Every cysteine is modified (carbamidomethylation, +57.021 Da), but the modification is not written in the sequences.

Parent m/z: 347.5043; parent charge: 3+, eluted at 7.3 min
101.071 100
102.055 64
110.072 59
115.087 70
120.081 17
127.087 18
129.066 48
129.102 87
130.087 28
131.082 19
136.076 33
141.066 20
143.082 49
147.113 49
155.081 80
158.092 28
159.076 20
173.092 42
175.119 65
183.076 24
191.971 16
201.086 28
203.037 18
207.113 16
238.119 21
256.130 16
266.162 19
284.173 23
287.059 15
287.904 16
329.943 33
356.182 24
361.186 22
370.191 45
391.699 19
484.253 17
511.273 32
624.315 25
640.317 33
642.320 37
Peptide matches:
  EATPGTAEHK, near certain
Modifications: none
Calculated monoisotopic mass: 1039.4934 Da
Matched intensity: 45%
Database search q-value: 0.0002
Order taken from the database: E1-A2, G5-T6
Assigned peaks: a1 = 102.055 | Imm-H = 110.072 | y1-18 = 129.102 | y1-17 = 130.087 | y1 = 147.113 | a2 = 173.092 | b2-18 = 183.076 | b2 = 201.086 | y3^2 = 207.113 | internal TPG-18 = 238.119 | internal TPG = 256.130 | y2-18 = 266.162 | y2 = 284.173 | y7-18^2 = 361.186 | y7^2 = 370.191 | y4 = 484.253 | y6-18 = 624.315 | y6 = 642.320

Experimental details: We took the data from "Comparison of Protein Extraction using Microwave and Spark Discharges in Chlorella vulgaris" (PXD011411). Material from Chlorella vulgaris was analysed. Experimental condition: material: whole cells; treatment: spark discharge; extract: pellet; time: directly processed. The protein sample was treated with trypsin for digestion. Acquired on Q Exactive with HCD.